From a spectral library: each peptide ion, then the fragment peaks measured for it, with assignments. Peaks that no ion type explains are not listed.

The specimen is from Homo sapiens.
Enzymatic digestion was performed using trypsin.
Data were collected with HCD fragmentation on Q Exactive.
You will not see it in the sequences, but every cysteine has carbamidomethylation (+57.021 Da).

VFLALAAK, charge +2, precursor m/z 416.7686
m/z = 72.081 h = 928 id = Imm-V
m/z = 84.081 h = 140 id = Imm-K-NH3
m/z = 86.097 h = 999 id = Imm-L/I
m/z = 120.081 h = 880 id = Imm-F
m/z = 129.102 h = 230 id = y(1)-H2O
m/z = 130.086 h = 75 id = y(1)-NH3
m/z = 143.081 h = 34 id = internal AA
m/z = 147.113 h = 160 id = y(1)
m/z = 157.133 h = 54 id = internal LA-CO
m/z = 185.128 h = 121 id = internal LA
m/z = 200.139 h = 35 id = y(2)-H2O
m/z = 201.123 h = 51 id = y(2)-NH3
m/z = 218.150 h = 129 id = y(2)
m/z = 219.149 h = 387 id = a(2)
m/z = 233.165 h = 76 id = internal FL-CO
m/z = 247.144 h = 98 id = b(2)
m/z = 256.165 h = 91 id = internal ALA
m/z = 261.160 h = 44 id = internal FL
m/z = 289.187 h = 120 id = y(3)
m/z = 298.212 h = 74 id = internal LAL
m/z = 327.203 h = 52 id = internal ALAA
m/z = 332.197 h = 59 id = internal FLA
m/z = 369.249 h = 46 id = internal LALA
m/z = 402.274 h = 72 id = y(4)
m/z = 473.308 h = 95 id = y(5)
m/z = 586.391 h = 129 id = y(6)
m/z = 733.460 h = 47 id = y(7)
Confidence in the match: confident

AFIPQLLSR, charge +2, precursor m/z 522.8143
m/z = 84.045 h = 36 id = Imm-Q-NH3
m/z = 86.097 h = 999 id = Imm-L/I
m/z = 120.081 h = 427 id = Imm-F
m/z = 158.092 h = 23 id = y(1)-NH3
m/z = 175.119 h = 133 id = y(1)
m/z = 191.118 h = 456 id = a(2)
m/z = 219.113 h = 428 id = b(2)
m/z = 226.119 h = 163 id = internal PQ
m/z = 339.204 h = 49 id = internal IPQ
m/z = 348.703 h = 99 id = y(6)-NH3++
m/z = 357.219 h = 235 id = y(6)++
m/z = 375.236 h = 40 id = y(3)
m/z = 488.318 h = 134 id = y(4)
m/z = 616.371 h = 93 id = y(5)
m/z = 696.398 h = 29 id = y(6)-NH3
m/z = 713.431 h = 714 id = y(6)
m/z = 826.507 h = 31 id = y(7)
Confidence in the match: confident

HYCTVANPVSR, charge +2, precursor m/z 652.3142
m/z = 110.072 h = 999 id = Imm-H
m/z = 112.087 h = 26 id = Imm-R-NH3
m/z = 133.043 h = 20 id = Imm-C(cam)
m/z = 136.076 h = 140 id = Imm-Y
m/z = 158.092 h = 23 id = y(1)-NH3
m/z = 169.133 h = 29 id = internal PV-CO
m/z = 175.119 h = 168 id = y(1)
m/z = 197.128 h = 21 id = internal PV
m/z = 201.123 h = 18 id = internal TV
m/z = 245.124 h = 20 id = y(2)-NH3
m/z = 262.151 h = 29 id = y(2)
m/z = 273.134 h = 592 id = a(2)
m/z = 301.129 h = 479 id = b(2)
m/z = 324.100 h = 25 id = internal YC
m/z = 441.246 h = 67 id = y(4)-NH3
m/z = 443.148 h = 28 id = b(3)-H2O
m/z = 458.273 h = 88 id = y(4)
m/z = 555.288 h = 27 id = y(5)-NH3
m/z = 572.316 h = 46 id = y(5)
m/z = 643.358 h = 116 id = y(6)
m/z = 742.421 h = 90 id = y(7)
m/z = 843.468 h = 197 id = y(8)
m/z = 846.354 h = 34 id = b(7)
m/z = 985.487 h = 27 id = y(9)-H2O
m/z = 986.474 h = 36 id = y(9)-NH3
m/z = 1003.497 h = 549 id = y(9)
m/z = 1166.561 h = 294 id = y(10)
Confidence in the match: confident